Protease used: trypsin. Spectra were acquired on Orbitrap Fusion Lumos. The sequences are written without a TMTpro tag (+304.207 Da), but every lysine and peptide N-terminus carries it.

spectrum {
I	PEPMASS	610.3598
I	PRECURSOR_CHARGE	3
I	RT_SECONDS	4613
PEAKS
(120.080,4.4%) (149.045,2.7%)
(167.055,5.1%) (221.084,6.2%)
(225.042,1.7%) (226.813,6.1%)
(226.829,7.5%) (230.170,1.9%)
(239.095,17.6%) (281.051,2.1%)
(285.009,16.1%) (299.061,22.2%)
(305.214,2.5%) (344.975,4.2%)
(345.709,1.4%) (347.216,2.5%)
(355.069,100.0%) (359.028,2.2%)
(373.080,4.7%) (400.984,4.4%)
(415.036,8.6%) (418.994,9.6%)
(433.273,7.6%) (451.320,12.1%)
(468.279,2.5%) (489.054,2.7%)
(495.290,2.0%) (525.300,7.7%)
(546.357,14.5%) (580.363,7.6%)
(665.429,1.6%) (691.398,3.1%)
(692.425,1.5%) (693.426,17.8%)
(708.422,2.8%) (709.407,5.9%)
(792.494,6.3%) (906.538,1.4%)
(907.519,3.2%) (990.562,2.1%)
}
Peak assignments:
120.08	immonium F
305.21	intact tag
433.27	b1+
451.32	y1+
546.36	b2+
580.36	y2+
665.43	a3+
691.40	y3-H2O+
693.43	b3+
709.41	y3+
792.49	b4+
906.54	b5+
990.56	b6-NH3+
Peptide candidates:
1. QLFVNTLQ[Deamidated]EK - 55%
2. QLFVN[Deamidated]TLQEK - 40%